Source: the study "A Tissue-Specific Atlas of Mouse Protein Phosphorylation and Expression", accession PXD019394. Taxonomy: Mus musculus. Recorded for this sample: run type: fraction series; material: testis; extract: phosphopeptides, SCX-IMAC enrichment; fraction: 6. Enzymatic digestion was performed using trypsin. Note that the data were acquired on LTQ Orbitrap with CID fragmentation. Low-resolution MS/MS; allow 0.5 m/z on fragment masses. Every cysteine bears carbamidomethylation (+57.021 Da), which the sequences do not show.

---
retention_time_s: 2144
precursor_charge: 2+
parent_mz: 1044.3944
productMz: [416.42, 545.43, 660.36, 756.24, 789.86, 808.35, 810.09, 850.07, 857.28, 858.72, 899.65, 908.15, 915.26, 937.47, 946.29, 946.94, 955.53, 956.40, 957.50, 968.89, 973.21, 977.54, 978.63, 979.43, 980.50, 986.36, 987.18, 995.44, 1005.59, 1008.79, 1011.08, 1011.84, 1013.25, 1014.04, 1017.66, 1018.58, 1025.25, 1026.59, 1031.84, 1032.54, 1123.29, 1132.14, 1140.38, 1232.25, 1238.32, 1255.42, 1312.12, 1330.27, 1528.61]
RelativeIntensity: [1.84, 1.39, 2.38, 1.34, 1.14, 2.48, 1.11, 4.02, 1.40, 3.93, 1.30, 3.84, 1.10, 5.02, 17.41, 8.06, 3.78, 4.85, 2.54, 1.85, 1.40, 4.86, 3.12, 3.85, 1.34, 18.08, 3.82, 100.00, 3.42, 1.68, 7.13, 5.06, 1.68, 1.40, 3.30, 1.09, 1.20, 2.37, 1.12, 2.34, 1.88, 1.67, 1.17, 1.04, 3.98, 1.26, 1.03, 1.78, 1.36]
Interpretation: SSVTSCLDS[Phospho]DS[Phospho]EDELKR (0.98)
Theoretical neutral mass: 2086.7803 Da
Precursor mass error: -2.9 ppm
Bonds covered: 3 of 16
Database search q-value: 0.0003
Protein: Ubiquitin carboxyl-terminal hydrolase 37 (Usp37, Q8C0R0)
Position in protein: 642-658
Taxon: Mus musculus
Interpreted peaks: 995.44 [precursor-H3PO4++] | 956.40 [y7] | 1238.32 [y9] | 808.35 [y13-H3PO4++] | 660.36 [y5] | 1528.61 [y12-H3PO4] | 1255.42 [y10-H3PO4] | 1140.38 [y9-H3PO4]